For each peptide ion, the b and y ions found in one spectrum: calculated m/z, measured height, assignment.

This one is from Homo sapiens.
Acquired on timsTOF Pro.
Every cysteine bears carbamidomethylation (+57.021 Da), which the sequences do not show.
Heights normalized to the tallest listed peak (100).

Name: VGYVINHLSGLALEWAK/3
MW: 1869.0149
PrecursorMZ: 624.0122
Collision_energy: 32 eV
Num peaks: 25
218.1499 21 y2
320.1605 37 b3
404.2292 43 y3
419.2289 6 b4
532.3130 9 b5
533.2719 10 y4
612.8404 17 y11(2+)
646.3559 28 y5
669.8619 11 y12(2+)
717.3930 35 y6
726.4039 41 y13(2+)
775.9381 40 y14(2+)
783.4148 5 b7
830.4771 14 y7
857.4698 24 y15(2+)
885.9805 100 y16(2+)
887.4985 29 y8
896.4988 5 b8
974.5306 54 y9
983.5309 9 b9
1040.5524 3 b10
1087.6146 21 y10
1153.6365 11 b11
1224.6736 8 y11
1338.7164 9 y12

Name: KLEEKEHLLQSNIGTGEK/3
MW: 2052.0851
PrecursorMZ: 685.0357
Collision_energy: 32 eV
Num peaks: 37
276.1554 35 y2
333.1768 41 y3
371.2289 31 b3
434.2245 42 y4
447.7376 48 b7(2+)
467.2354 47 y9(2+)
491.2460 65 y5
500.2715 59 b4
504.2797 49 b8(2+)
523.7775 72 y10(2+)
560.8217 61 b9(2+)
580.3195 71 y11(2+)
604.3301 39 y6
624.8510 74 b10(2+)
628.3665 27 b5
648.8489 61 y12(2+)
668.3670 47 b11(2+)
713.3702 50 y13(2+)
718.3730 58 y7
725.3884 73 b12(2+)
777.4177 83 y14(2+)
781.9305 24 b13(2+)
805.4050 85 y8
810.4412 64 b14(2+)
841.9390 56 y15(2+)
860.9650 68 b15(2+)
889.4758 18 b16(2+)
894.4680 37 b7
906.4603 53 y16(2+)
933.4636 47 y9
953.9971 50 b17(2+)
963.0024 100 y17(2+)
1007.5520 50 b8
1046.5476 28 y10
1159.6317 36 y11
1296.6907 35 y12
1425.7333 43 y13

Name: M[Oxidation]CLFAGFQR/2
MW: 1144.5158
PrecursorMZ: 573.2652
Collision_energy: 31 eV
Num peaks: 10
303.1775 11 y2
308.0733 31 b2
421.1574 27 b3
450.2459 12 y3
507.2674 65 y4
568.2258 14 b4
578.3045 100 y5
725.3729 75 y6
838.4570 26 y7
998.4877 14 y8

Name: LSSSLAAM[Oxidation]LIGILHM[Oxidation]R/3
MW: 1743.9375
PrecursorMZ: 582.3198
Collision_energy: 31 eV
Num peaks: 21
322.1544 58 y2
428.2471 31 y7(2+)
459.2133 48 y3
558.3068 64 y9(2+)
559.3086 77 b6
572.2973 74 y4
593.8254 19 y10(2+)
630.3457 46 b7
685.3814 32 y5
685.8860 52 y12(2+)
729.4020 40 y13(2+)
742.4028 100 y6
772.9180 78 y14(2+)
777.3811 25 b8
816.4340 40 y15(2+)
855.4869 39 y7
890.4652 35 b9
968.5710 40 y8
1115.6063 50 y9
1186.6436 37 y10
1257.6807 11 y11